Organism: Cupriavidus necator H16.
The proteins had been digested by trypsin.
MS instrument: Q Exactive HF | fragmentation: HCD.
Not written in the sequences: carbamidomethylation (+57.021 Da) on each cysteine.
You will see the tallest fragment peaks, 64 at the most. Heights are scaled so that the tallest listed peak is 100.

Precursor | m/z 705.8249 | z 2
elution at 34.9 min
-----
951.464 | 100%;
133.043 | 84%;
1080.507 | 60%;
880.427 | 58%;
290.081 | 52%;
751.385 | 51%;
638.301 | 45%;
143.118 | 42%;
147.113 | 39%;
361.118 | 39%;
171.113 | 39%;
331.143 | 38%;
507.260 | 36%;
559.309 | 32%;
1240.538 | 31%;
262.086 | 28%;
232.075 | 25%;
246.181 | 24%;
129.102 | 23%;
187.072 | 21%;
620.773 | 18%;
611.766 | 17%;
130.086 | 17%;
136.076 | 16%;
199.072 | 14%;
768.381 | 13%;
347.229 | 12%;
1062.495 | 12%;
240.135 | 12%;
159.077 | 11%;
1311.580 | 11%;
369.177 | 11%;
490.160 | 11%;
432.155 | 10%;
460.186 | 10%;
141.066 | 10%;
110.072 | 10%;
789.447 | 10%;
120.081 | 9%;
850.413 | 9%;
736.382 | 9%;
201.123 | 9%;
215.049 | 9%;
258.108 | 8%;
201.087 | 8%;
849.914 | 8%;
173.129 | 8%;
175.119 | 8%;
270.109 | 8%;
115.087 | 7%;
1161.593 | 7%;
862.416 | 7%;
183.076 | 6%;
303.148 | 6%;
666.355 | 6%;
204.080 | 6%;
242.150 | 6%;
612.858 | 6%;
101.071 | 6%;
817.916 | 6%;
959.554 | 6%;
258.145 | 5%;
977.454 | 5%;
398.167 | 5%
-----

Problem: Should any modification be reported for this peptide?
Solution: The answer is no.

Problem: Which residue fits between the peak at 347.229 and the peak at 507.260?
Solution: Between the peaks lies a gap of 160.031, matching cysteine (C) with carbamidomethylation, for which the residue mass is 160.031.

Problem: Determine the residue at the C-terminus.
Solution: Lysine, written K.

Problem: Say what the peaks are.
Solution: 129.102 y(1)-H2O, 130.086 y(1)-NH3, 133.043 immonium C(cam), 143.118 a(2), 147.113 y(1), 171.113 b(2), 173.129 int. TV-CO, 183.076 int. EA-H2O, 201.087 int. EA, 201.123 int. TV, 204.080 int. AC-CO, 232.075 int. AC, 246.181 y(2), 262.086 int. CT, 290.081 int. CE, 303.148 a(3), 331.143 b(3), 347.229 y(3), 361.118 int. ACE, 432.155 int. ACEA, 460.186 b(4), 490.160 int. CEAE, 507.260 y(4), 611.766 y(10)-H2O²⁺, 620.773 y(10)²⁺, 638.301 y(5), 751.385 y(6), 862.416 y(7)-H2O, 880.427 y(7), 951.464 y(8), 1062.495 y(9)-H2O, 1080.507 y(9), 1240.538 y(10), 1311.580 y(11)

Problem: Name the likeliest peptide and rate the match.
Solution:
* VACEAELMCTVK (99%)